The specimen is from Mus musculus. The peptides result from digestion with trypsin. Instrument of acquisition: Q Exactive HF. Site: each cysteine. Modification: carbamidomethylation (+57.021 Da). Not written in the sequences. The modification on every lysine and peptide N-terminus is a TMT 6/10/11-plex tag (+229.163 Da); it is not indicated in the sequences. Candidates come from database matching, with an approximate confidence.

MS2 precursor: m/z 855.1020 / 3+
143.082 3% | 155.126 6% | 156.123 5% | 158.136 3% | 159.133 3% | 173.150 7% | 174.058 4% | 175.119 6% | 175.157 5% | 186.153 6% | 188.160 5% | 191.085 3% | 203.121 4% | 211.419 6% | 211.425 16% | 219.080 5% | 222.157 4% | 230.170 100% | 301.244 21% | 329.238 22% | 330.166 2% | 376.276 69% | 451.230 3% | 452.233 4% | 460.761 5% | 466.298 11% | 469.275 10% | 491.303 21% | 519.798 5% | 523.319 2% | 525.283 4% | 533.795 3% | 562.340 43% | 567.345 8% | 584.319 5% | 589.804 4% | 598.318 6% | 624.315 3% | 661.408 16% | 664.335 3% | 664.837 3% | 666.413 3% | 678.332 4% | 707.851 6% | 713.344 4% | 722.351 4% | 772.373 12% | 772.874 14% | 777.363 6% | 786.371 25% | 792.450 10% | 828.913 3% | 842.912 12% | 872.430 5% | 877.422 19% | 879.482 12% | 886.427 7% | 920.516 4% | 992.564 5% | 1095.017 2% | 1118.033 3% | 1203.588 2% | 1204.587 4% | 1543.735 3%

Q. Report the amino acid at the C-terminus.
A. Lysine, K.

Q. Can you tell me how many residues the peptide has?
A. Residue count: 18.

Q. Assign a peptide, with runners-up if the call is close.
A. VHTVRDEECSELSMVADK (confident)

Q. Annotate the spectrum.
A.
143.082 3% ? | 155.126 6% ? | 156.123 5% ? | 158.136 3% ? | 159.133 3% ? | 173.150 7% ? | 174.058 4% ? | 175.119 6% ? | 175.157 5% ? | 186.153 6% ? | 188.160 5% ? | 191.085 3% int SM-CO | 203.121 4% ? | 211.419 6% ? | 211.425 16% ? | 219.080 5% int SM | 222.157 4% ? | 230.170 100% intact tag | 301.244 21% a1 | 329.238 22% b1 | 330.166 2% int SEL | 376.276 69% y1 | 451.230 3% ? | 452.233 4% ? | 460.761 5% b6-NH3++ | 466.298 11% b2 | 469.275 10% b6++ | 491.303 21% y2 | 519.798 5% ? | 523.319 2% ? | 525.283 4% b7-NH3++ | 533.795 3% b7++ | 562.340 43% y3 | 567.345 8% b3 | 584.319 5% ? | 589.804 4% b8-NH3++ | 598.318 6% b8++ | 624.315 3% ? | 661.408 16% y4 | 664.335 3% ? | 664.837 3% ? | 666.413 3% b4 | 678.332 4% b9++ | 707.851 6% ? | 713.344 4% ? | 722.351 4% ? | 772.373 12% ? | 772.874 14% ? | 777.363 6% b11-H2O++ | 786.371 25% b11++ | 792.450 10% y5 | 828.913 3% ? | 842.912 12% b12++ | 872.430 5% ? | 877.422 19% b13-H2O++ | 879.482 12% y6 | 886.427 7% b13++ | 920.516 4% b6-NH3 | 992.564 5% y7 | 1095.017 2% ? | 1118.033 3% y17++ | 1203.588 2% ? | 1204.587 4% ? | 1543.735 3% ?

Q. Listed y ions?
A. y1, y2, y3, y4, y5, y6, y7 and y17.